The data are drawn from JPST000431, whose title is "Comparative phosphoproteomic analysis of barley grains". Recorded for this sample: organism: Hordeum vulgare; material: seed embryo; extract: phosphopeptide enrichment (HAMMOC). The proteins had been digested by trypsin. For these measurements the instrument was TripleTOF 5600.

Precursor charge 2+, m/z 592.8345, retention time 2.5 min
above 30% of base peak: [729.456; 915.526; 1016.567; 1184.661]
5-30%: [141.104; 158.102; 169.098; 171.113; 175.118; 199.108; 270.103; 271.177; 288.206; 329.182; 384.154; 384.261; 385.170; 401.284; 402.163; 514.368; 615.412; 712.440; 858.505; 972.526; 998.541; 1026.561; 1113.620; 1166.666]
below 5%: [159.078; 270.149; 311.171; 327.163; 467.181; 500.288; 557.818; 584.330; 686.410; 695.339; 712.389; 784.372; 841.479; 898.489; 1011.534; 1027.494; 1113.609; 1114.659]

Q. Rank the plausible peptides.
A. APTGENTILLR
Posterior probability: 99%

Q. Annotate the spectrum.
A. 141.104 a(2), 169.098 b(2), 171.113 int. PT-CO, 175.118 y(1), 199.108 int. PT, 270.149 b(3), 271.177 y(2)-NH3, 288.206 y(2), 311.171 int. NTI-H2O, 327.163 b(4), 329.182 int. NTI, 384.261 y(3)-NH3, 385.170 int. PTGE, 401.284 y(3), 402.163 int. TGEN, 514.368 y(4), 584.330 p-NH3 2+, 615.412 y(5), 712.440 y(6)-NH3, 729.456 y(6), 784.372 b(8), 841.479 y(7)-NH3, 858.505 y(7), 898.489 y(8)-NH3, 915.526 y(8), 998.541 y(9)-H2O, 1016.567 y(9), 1113.620 y(10), 1184.661 p

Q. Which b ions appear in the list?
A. b2, b3, b4 and b8.

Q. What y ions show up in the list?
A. y1, y2, y3, y4, y5, y6, y7, y8, y9 and y10.